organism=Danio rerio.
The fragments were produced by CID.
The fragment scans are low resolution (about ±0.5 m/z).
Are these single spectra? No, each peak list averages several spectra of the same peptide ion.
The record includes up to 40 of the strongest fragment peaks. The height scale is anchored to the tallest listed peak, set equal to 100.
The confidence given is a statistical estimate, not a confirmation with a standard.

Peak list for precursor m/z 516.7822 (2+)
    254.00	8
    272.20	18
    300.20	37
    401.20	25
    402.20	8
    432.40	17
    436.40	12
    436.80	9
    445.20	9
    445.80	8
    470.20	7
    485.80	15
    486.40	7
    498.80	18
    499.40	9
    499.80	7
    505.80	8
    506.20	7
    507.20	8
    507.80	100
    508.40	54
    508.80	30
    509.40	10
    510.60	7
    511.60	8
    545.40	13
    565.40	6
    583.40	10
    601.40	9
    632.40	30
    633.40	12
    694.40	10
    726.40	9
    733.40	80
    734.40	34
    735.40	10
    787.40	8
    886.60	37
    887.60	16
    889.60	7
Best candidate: [+42.0106]-TGVTSLDAVK (prob. 99%)
Cleavages seen: 7 of 9; Residues the ladder does not order: G2-V3, D7-A8
Labelled peaks:
    254.00	8 [n/a]
    272.20	18 [a3]
    300.20	37 [b3]
    401.20	25 [b4]
    402.20	8 [b4+i]
    432.40	17 [y4]
    436.40	12 [y9-H2O^2]
    436.80	9 [n/a]
    445.20	9 [y9^2]
    445.80	8 [n/a]
    470.20	7 [b5-H2O]
    485.80	15 [n/a]
    486.40	7 [n/a]
    498.80	18 [n/a]
    499.40	9 [n/a]
    499.80	7 [n/a]
    505.80	8 [n/a]
    506.20	7 [n/a]
    507.20	8 [n/a]
    507.80	100 [precursor-H2O^2]
    508.40	54 [n/a]
    508.80	30 [n/a]
    509.40	10 [n/a]
    510.60	7 [n/a]
    511.60	8 [n/a]
    545.40	13 [y5]
    565.40	6 [n/a]
    583.40	10 [b6-H2O]
    601.40	9 [b6]
    632.40	30 [y6]
    633.40	12 [y6+i]
    694.40	10 [n/a]
    726.40	9 [n/a]
    733.40	80 [y7]
    734.40	34 [y7+i]
    735.40	10 [n/a]
    787.40	8 [b8]
    886.60	37 [b9]
    887.60	16 [b9+i]
    889.60	7 [y9]